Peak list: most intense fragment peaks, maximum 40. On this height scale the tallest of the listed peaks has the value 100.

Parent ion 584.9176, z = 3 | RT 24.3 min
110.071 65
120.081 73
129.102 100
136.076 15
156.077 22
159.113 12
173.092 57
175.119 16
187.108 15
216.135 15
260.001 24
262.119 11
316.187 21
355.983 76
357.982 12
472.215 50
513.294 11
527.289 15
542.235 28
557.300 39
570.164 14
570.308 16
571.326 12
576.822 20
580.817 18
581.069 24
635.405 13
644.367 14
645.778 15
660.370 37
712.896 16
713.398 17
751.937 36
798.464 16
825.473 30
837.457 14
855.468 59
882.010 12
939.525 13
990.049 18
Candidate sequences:
* FNNSPDESSYYRHH | low, 60%
Assigned peaks: {"y1": 156.077, "y10(2+)": 645.778, "b2": 262.119, "b5-H2O": 542.235, "Imm-H": 110.071, "Imm-F": 120.081, "Imm-Y": 136.076}

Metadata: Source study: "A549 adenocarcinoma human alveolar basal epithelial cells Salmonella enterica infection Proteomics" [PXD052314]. Species listed for the study: Escherichia coli and Homo sapiens. Experimental condition: strain: A549; material: cells. These are peptides measured without any protease digest. Fragmentation was carried out by HCD, with Orbitrap Exploris 480 as the instrument.